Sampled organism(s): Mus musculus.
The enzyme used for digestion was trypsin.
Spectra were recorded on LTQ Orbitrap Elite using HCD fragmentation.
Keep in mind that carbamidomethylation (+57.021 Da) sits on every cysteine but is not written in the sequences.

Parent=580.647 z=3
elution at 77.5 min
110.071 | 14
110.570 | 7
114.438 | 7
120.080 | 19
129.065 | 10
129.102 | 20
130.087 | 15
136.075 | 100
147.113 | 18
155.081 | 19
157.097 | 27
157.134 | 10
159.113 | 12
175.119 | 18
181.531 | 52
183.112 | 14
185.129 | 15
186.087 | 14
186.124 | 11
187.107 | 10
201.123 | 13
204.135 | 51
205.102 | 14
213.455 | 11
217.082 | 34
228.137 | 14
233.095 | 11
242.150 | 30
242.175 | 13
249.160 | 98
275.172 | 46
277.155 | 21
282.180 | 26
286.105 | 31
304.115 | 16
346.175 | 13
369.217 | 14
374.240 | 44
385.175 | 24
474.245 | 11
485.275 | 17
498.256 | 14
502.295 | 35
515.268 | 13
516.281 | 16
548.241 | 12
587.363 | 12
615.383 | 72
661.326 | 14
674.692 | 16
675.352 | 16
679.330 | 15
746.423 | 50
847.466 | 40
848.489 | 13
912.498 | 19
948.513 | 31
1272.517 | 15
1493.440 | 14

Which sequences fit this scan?
LYSESVLTTMLQVAGK
ID confidence: secure

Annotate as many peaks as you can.
136.075 is imm Y, 249.160 is a(2), 615.383 is y(6), 204.135 is y(2), 746.423 is y(7), 275.172 is y(3), 374.240 is y(4), 847.466 is y(8), 502.295 is y(5), 217.082 is int SE, 948.513 is y(9), 286.105 is int SES-18, 242.150 is int LQ, 277.155 is b(2), 129.102 is y(1)-18, 147.113 is y(1), 485.275 is y(5)-17, 304.115 is int SES, 679.330 is b(6), 130.087 is y(1)-17, 205.102 is int TM-28, 228.137 is int QV, 346.175 is b(3)-18, 186.124 is y(2)-18, 233.095 is int TM, 187.107 is y(2)-17, 129.065 is int AG